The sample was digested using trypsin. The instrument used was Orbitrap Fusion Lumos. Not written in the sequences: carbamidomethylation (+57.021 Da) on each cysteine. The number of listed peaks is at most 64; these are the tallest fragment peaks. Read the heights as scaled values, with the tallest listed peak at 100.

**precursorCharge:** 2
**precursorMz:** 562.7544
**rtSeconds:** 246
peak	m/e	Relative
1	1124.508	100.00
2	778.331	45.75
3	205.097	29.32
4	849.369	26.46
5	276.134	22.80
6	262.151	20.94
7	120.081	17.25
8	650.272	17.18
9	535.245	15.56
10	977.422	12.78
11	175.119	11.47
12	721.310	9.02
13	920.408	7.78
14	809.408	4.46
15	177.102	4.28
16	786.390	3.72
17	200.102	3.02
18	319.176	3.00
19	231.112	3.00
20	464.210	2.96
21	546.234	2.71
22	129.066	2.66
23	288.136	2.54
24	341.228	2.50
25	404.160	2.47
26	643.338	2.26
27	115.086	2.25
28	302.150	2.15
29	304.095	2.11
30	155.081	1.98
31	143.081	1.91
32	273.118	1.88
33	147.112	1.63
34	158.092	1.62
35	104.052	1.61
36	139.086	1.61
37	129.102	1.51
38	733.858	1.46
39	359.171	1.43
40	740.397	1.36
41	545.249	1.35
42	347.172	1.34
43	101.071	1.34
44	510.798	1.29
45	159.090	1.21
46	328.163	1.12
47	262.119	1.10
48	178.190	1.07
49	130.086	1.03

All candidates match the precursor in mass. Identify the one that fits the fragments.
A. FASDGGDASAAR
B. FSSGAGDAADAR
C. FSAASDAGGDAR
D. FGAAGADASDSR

Selected: D, FGAAGADASDSR. A count of matched b and y ions gives 2 for A, 2 for B, 4 for C and 13 for D.

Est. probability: 0.99
Peak identities: 101.071 [int(GA-CO)], 115.086 [int(AA-CO)], 120.081 [immonium F], 129.066 [int(GA)], 143.081 [int(AA)], 158.092 [y1-NH3], 175.119 [y1], 177.102 [a2], 200.102 [int(GAA)], 205.097 [b2], 262.151 [y2], 276.134 [b3], 319.176 [a4], 347.172 [b4], 359.171 [y3-H2O], 464.210 [y4], 535.245 [y5], 650.272 [y6], 721.310 [y7], 778.331 [y8], 849.369 [y9], 920.408 [y10], 977.422 [y11]